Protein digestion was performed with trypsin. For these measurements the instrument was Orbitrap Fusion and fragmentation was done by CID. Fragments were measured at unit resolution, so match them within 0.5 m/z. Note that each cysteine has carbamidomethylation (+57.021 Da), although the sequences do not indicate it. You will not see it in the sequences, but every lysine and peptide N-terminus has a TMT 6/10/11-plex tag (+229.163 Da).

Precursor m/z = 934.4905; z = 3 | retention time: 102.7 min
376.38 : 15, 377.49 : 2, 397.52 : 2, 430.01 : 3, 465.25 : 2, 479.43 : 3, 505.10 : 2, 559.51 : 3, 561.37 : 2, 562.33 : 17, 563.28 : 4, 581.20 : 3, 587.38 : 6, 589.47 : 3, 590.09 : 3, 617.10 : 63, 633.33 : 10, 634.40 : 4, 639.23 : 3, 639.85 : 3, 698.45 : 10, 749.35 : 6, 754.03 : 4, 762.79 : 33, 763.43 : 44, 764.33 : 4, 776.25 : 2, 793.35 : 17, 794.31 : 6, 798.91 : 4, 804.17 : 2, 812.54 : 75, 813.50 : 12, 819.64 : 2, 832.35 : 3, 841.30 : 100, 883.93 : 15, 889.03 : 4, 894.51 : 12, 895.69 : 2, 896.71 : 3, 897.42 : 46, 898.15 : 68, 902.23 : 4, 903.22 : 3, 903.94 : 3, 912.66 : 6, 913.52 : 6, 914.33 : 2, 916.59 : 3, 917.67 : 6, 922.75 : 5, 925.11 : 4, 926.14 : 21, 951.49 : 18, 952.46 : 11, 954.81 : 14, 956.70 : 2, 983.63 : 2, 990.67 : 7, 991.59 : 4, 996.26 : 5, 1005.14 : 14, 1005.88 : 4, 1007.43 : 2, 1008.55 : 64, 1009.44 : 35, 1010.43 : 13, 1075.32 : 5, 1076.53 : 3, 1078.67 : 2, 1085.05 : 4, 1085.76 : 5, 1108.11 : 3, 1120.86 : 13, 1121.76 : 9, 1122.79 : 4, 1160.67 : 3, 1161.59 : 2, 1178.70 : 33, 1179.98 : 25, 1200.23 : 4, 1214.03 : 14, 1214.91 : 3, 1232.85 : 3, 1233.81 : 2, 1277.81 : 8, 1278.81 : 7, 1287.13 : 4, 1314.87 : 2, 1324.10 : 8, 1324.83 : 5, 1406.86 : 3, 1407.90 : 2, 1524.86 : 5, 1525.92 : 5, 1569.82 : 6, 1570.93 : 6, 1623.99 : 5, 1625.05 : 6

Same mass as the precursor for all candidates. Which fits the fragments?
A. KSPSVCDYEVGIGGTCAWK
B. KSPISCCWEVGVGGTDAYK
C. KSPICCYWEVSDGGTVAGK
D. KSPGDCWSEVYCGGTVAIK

Final answer: A, KSPSVCDYEVGIGGTCAWK. The b and y ions that match come to 38 for A, 7 for B, 5 for C and 5 for D.

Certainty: high, 99%
Ions assigned: b11++ at 841.30 | b10++ at 812.54 | y7 at 1008.55 | b7++ at 617.10 | b12++ at 897.42 | y7 M+1 at 1009.44 | b9++ at 762.79 | y9 at 1178.70 | b13++ at 926.14 | y6 at 951.49 | y2 at 562.33 | y4 at 793.35 | y1 at 376.38 | b15++ at 1005.14 | b14++ at 954.81 | b18++ at 1214.03 | b17++ at 1120.86 | y5 at 894.51 | y6 M+1 at 952.46 | b8++ at 698.45 | y3 at 633.33 | y10 at 1277.81 | y10 M+1 at 1278.81 | y12 M+1 at 1570.93 | y12 at 1569.82 | b10 M+1 at 1625.05 | b1 at 587.38 | y4 M+1 at 794.31 | b9 at 1524.86 | b10 at 1623.99 | b9 M+1 at 1525.92 | b16++ at 1085.05 | y3 M+1 at 634.40 | y2 M+1 at 563.28 | b7 at 1232.85 | b5++ at 479.43 | y11 at 1406.86 | y9++ at 590.09 | y9-H2O at 1160.67 | y18++ at 1108.11 | y8++ at 561.37 | b7 M+1 at 1233.81 | y5 M+1 at 895.69 | y11 M+1 at 1407.90 | y1 M+1 at 377.49 | y9-H2O M+1 at 1161.59